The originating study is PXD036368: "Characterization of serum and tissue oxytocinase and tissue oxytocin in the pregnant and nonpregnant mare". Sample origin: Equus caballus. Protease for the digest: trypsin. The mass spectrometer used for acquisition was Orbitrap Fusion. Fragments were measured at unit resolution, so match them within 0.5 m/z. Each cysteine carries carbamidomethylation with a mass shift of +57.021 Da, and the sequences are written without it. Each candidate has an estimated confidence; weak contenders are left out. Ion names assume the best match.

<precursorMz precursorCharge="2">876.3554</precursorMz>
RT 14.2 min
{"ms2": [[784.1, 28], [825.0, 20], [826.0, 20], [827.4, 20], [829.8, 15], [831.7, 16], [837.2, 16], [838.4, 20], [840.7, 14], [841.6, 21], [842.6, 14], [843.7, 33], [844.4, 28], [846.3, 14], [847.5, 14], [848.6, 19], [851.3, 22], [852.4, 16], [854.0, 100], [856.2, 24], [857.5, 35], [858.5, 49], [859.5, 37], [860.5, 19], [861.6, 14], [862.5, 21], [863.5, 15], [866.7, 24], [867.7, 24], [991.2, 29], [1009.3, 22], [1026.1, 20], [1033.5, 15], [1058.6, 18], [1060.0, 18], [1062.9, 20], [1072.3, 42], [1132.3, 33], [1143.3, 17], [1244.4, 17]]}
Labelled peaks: 1072.3: y9; 1143.3: y10 +A; 1244.4: y11 +T; 867.7: parent-18^2+
Candidate: ALCYTASCQDTSCSK [very likely, 90%]
Calculated mass: 1750.6961 Da
Intensity explained: 10%
Neutral mass: 1750.696 Da